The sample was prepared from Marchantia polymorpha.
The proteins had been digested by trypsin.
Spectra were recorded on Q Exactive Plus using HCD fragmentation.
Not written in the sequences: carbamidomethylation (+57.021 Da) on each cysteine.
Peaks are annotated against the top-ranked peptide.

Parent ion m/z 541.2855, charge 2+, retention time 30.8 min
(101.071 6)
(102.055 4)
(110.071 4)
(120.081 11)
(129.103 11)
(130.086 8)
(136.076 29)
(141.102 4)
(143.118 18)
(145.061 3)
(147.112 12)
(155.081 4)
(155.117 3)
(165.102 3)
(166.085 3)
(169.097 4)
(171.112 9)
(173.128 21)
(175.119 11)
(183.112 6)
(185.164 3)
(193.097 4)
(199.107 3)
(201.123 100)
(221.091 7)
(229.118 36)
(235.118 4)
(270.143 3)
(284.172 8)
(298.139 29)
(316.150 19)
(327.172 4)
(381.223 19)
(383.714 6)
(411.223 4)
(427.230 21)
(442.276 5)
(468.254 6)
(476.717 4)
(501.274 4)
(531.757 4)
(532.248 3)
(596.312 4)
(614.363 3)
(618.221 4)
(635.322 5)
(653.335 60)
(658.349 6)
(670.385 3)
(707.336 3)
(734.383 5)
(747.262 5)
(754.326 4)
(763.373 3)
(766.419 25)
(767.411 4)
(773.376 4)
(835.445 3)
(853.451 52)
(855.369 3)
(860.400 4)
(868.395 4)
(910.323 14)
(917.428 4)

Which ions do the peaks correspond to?
147.112 [y1 +K], 284.172 [y2 +H], 381.223 [y3 +P], 468.254 [y4 +S], 596.312 [y5 +Q], 653.335 [y6 +G], 327.172 [y6++], 766.419 [y7 +L], 383.714 [y7++], 853.451 [y8 +S], 427.230 [y8++], 229.118 [b2 +DL], 316.150 [b3 +S], 129.103 [y1-H2O], 130.086 [y1-NH3], 635.322 [y6-H2O], 835.445 [y8-H2O], 298.139 [b3-H2O], 411.223 [b4-H2O], 201.123 [a2], 143.118 [int. LG-CO], 171.112 [int. LG], 235.118 [int. PH], 101.071 [imm Q], 110.071 [imm H]

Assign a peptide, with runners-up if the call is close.
DLSLGQSPHK 99%

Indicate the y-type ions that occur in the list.
y1, y2, y3, y4, y5, y6, y7 and y8.

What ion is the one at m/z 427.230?
The signal at m/z 427.230 corresponds to y8++, namely the last 8 residues (SLGQSPHK), charge 2+.

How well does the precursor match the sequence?
Compared with the calculated m/z (541.2855), the error amounts to +0.1 ppm.